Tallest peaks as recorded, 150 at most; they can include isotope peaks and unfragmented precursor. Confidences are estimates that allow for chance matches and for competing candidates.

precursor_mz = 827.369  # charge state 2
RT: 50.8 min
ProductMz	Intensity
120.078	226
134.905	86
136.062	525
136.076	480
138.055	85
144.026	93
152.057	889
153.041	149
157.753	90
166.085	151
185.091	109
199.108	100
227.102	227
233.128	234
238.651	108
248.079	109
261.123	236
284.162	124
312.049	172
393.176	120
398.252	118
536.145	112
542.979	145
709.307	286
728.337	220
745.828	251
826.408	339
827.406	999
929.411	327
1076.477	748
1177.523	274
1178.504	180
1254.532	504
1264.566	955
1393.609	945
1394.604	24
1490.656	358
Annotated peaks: 166.085 y1, 929.411 y8, 1076.477 y9, 1177.523 y10, 1264.566 y11, 1393.609 y12, 1490.656 y13, 745.828 y13 2+, 261.123 b2, 709.307 b12 2+, 233.128 a2, 199.108 int. PE-CO, 227.102 int. PE, 393.176 int. STFG, 120.078 Imm-F, 136.076 Imm-Y, 1394.604 y12 M+1
Candidate sequences:
  YPESTFGSRNYDAF, 0.98
Bond coverage: 8 of 13; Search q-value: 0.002; Protein: DBIRD complex subunit ZNF326 (ZNF326, Q5BKZ1); Location: 180-193; Order taken from the database: G7-D12

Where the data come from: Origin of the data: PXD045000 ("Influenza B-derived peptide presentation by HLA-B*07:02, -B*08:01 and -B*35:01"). Origin (species): Homo sapiens. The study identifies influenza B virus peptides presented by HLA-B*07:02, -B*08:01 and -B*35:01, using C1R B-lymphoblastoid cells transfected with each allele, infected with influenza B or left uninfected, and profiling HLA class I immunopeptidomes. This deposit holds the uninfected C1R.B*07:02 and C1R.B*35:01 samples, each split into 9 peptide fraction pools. Sample conditions: strain: C1R.B*35:01; material: B-lymphoblastoid cells; genotype: transfected with HLA-B*35:01; treatment: uninfected; extract: HLA class I peptides immunopurified with W6/32 antibody; fraction: pool 1. No protease was used to prepare these peptides. The instrument in this experiment was Q Exactive.